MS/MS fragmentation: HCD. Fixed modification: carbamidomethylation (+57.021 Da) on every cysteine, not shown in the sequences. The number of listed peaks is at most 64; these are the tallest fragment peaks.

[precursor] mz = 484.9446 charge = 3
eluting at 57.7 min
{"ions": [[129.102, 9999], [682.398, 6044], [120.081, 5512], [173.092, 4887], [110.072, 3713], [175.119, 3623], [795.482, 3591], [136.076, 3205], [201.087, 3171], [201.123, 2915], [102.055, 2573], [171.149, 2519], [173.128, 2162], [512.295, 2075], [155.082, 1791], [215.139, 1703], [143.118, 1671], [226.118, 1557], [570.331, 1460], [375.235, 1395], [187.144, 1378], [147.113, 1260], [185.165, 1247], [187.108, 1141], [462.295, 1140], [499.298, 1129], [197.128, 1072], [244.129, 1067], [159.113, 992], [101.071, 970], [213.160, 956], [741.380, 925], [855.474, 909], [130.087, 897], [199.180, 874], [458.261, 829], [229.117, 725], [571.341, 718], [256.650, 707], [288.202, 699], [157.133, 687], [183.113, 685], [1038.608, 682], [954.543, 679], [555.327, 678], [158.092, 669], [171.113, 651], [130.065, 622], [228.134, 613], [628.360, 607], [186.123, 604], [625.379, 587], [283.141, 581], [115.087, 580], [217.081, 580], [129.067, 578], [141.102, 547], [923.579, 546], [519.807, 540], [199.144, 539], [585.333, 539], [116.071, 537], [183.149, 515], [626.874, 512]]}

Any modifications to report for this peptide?
Modifications to report: none.

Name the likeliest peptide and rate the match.
AEITDKLGLHSLR
Certainty: very high, 99%

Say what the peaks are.
imm(E) = 102.055, imm(H) = 110.072, y1-NH3 = 158.092, a2 = 173.092, y1 = 175.119, b2 = 201.087, y4 2+ = 256.650, y2 = 288.202, y3 = 375.235, ITDK internal = 458.261, y8 2+ = 462.295, y4 = 512.295, y9 2+ = 519.807, y10 2+ = 570.331, y5 = 625.379, y11 2+ = 626.874, y6 = 682.398, y7 = 795.482, y8 = 923.579, y9 = 1038.608

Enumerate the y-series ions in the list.
y1, y2, y3, y4, y5, y6, y7, y8, y9, y10 and y11.

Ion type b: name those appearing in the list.
b2.

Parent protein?
ADP-ribosylation factor 1 (ARF1, P84077), residues 137 to 149; it is shared, with other genes numbering 1.